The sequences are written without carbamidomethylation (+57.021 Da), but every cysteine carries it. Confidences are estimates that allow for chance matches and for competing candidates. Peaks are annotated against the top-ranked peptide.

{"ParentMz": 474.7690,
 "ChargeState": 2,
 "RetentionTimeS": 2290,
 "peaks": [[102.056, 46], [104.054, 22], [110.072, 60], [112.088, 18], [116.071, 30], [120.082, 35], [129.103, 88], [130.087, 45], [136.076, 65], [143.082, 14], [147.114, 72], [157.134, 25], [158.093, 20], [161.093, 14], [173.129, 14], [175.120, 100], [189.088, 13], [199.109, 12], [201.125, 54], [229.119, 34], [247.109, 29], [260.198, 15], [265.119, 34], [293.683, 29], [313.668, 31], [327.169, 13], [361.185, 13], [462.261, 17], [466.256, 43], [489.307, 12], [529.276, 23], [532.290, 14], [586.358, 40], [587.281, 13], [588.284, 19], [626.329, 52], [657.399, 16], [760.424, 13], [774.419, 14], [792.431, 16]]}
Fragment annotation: 175.120 (y1), 792.431 (y6), 532.290 (b4), 774.419 (b6), 158.093 (y1-NH3), 466.256 (p-NH3²⁺), 102.056 (imm(E)), 112.088 (imm(R-NH3)), 120.082 (imm(F))
Peptide matches:
- RVEFIER | 0.95
Modified residues: none
Molecular formula: C42H69N13O12
Mass error: +4.8 ppm
Matched intensity: 25%
Cleavages seen: 3 of 6
Protein match: Tubulin-binding prefolding complex subunit (YKE2, A0A1D8PU06)
Location: 117-123
Precursor neutral mass: 947.523 Da

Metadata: Species sampled: Candida albicans. The sample: material: isolated mitochondria; extract: FASP trypsin digest. The digest was prepared with trypsin. Acquired on LTQ Orbitrap Elite with HCD.